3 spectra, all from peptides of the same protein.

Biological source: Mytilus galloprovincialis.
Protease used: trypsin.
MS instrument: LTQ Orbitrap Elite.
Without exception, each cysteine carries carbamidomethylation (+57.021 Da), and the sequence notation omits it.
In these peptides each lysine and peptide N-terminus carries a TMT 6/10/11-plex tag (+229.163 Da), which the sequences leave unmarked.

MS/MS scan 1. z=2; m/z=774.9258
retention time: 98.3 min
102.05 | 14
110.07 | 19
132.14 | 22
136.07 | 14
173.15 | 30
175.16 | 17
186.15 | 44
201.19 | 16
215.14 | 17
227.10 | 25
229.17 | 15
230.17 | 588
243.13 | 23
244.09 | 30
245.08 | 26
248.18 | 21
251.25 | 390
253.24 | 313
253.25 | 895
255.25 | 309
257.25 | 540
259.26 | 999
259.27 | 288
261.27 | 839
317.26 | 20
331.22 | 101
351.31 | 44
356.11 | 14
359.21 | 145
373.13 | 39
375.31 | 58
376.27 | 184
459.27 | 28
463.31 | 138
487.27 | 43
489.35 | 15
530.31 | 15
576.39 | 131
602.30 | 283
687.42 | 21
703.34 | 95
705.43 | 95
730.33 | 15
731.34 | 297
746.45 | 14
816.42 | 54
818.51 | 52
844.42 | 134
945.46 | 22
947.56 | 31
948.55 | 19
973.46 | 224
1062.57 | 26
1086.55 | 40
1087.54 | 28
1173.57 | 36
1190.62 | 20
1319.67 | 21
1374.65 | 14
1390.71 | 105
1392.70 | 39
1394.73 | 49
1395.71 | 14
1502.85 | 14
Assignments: 376.27 [y1+ +K]; 463.31 [y2+ +S]; 576.39 [y3+ +L]; 705.43 [y4+ +E]; 818.51 [y5+ +I]; 947.56 [y6+ +E]; 359.21 [b1+ +E]; 487.27 [b2+ +Q]; 602.30 [b3+ +D]; 731.34 [b4+ +E]; 844.42 [b5+ +I]; 973.46 [b6+ +E]; 1086.55 [b7+ +L]; 1173.57 [b8+ +S]; 687.42 [y4-H2O+]; 331.22 [a1+]; 459.27 [a2+]; 703.34 [a4+]; 816.42 [a5+]; 373.13 [int. QDE]; 102.05 [Imm-E]; 230.17 [tag ion]
Peptide call: EQDEIELSK
Certainty: 0.99

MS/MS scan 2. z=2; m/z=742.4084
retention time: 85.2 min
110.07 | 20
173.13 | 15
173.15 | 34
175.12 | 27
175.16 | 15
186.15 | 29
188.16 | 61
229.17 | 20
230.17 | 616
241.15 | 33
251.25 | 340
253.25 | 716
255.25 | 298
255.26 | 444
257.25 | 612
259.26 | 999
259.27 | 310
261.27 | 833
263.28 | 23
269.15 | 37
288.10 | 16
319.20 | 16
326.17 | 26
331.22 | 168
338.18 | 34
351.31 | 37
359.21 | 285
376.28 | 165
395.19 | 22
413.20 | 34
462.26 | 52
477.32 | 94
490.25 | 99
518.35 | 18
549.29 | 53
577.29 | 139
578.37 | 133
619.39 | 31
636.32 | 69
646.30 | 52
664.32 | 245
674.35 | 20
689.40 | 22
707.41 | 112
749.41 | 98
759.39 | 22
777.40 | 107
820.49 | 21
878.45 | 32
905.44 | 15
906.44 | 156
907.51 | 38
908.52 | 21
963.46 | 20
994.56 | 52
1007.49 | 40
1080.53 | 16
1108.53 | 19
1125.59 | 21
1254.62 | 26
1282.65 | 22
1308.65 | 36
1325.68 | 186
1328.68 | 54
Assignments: 376.28 [y1+ +K]; 477.32 [y2+ +T]; 578.37 [y3+ +T]; 707.41 [y4+ +E]; 820.49 [y5+ +I]; 994.56 [y7+ +SS]; 359.21 [b1+ +E]; 490.25 [b2+ +M]; 577.29 [b3+ +S]; 664.32 [b4+ +S]; 777.40 [b5+ +I]; 906.44 [b6+ +E]; 1007.49 [b7+ +T]; 689.40 [y4-H2O+]; 646.30 [b4-H2O+]; 759.39 [b5-H2O+]; 331.22 [a1+]; 462.26 [a2+]; 549.29 [a3+]; 636.32 [a4+]; 749.41 [a5+]; 878.45 [a6+]; 230.17 [tag ion]
Peptide call: EMSSIETTK
Certainty: 0.99

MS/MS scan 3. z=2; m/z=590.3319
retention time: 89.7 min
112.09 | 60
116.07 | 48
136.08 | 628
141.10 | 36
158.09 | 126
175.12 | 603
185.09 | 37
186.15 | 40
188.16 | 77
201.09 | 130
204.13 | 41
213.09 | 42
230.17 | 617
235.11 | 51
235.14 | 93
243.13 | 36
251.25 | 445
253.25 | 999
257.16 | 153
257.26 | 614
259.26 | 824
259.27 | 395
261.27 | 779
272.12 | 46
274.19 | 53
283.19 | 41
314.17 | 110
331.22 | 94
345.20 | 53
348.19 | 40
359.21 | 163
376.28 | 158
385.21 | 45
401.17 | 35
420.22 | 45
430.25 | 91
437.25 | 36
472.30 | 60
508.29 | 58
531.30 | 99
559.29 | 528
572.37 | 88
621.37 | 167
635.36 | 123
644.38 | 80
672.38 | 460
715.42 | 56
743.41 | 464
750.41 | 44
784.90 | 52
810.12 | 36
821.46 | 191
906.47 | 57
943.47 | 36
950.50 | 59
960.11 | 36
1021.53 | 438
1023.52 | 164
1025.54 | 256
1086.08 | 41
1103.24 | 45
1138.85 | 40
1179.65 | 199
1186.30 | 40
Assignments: 175.12 [y1+ +R]; 274.19 [y2+ +V]; 437.25 [y3+ +Y]; 508.29 [y4+ +A]; 621.37 [y5+ +L]; 750.41 [y6+ +E]; 821.46 [y7+ +A]; 359.21 [b1+ +E]; 430.25 [b2+ +A]; 559.29 [b3+ +E]; 672.38 [b4+ +L]; 743.41 [b5+ +A]; 906.47 [b6+ +Y]; 158.09 [y1-NH3+]; 257.16 [y2-NH3+]; 420.22 [y3-NH3+]; 331.22 [a1+]; 531.30 [a3+]; 644.38 [a4+]; 715.42 [a5+]; 314.17 [int. AEL]; 348.19 [int. LAY]; 385.21 [int. AELA]; 112.09 [Imm-R-NH3]; 136.08 [Imm-Y]; 230.17 [tag ion]
Peptide call: EAELAYVR
Certainty: 0.99

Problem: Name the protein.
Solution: Major vault protein (MGAL_10B032723, A0A8B6C603).

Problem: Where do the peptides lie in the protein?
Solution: EAELAYVR (806-813), EQDEIELSK (814-822), EMSSIETTK (825-833).

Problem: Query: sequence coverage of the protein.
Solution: 26 of 907 residues; coverage 3%.